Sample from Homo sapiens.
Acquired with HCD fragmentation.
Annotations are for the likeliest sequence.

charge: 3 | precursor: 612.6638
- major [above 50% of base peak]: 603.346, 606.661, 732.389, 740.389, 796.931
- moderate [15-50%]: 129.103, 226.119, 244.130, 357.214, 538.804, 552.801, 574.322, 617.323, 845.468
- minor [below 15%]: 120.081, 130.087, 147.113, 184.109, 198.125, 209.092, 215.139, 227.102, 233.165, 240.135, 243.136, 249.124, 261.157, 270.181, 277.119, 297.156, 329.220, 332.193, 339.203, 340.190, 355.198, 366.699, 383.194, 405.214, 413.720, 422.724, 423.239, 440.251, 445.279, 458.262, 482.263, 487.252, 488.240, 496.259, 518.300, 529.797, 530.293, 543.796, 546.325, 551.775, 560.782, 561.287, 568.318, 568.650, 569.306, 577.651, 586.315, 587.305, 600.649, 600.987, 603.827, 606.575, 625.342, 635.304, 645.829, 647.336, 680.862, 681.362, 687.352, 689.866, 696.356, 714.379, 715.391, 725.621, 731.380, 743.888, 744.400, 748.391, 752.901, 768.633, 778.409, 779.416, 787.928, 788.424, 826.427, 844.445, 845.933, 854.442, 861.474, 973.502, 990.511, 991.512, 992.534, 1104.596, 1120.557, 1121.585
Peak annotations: 147.113 y1, 261.157 y2, 332.193 y3, 445.279 y4, 546.325 y5, 603.346 y6, 732.389 y7, 366.699 y7^2, 845.468 y8, 423.239 y8^2, 992.534 y9, 1121.585 y10, 625.342 y11^2, 689.866 y12^2, 740.389 y13^2, 796.931 y14^2, 574.322 y15^3, 244.130 b2, 357.214 b3, 458.262 b4, 587.305 b5, 844.445 b7, 422.724 b7^2, 991.512 b8, 496.259 b8^2, 1104.596 b9, 552.801 b9^2, 617.323 b10^2, 645.829 b11^2, 696.356 b12^2, 752.901 b13^2, 788.424 b14^2, 129.103 y1-H2O, 130.087 y1-NH3, 586.315 y6-NH3, 714.379 y7-H2O, 680.862 y12-H2O^2, 731.380 y13-H2O^2, 787.928 y14-H2O^2, 226.119 b2-H2O, 227.102 b2-NH3, 339.203 b3-H2O, 340.190 b3-NH3, 440.251 b4-H2O, 826.427 b7-H2O, 413.720 b7-H2O^2, 973.502 b8-H2O, 487.252 b8-H2O^2, 543.796 b9-H2O^2, 687.352 b12-H2O^2, 743.888 b13-H2O^2, 779.416 b14-H2O^2, 329.220 a3, 606.661 parent-H2O^3, 215.139 LT internal, 243.136 IE internal, 249.124 EF-CO internal, 277.119 EF internal, 405.214 KEF internal, 518.300 KEFI internal, 120.081 F immonium, 681.362 y12-H2O^2 iso1
Top candidate: DKLTEKEFIEGTLANK
P(correct): 0.99
Molecular formula: C81H134N20O28; Monoisotopic mass: 1834.9676 Da; Precursor error: +1.0 ppm; Matched intensity: 85%; Bond coverage: 15 of 15; Protein: Recoverin (RCVRN, P35243); Protein positions: 165-180; Species: Homo sapiens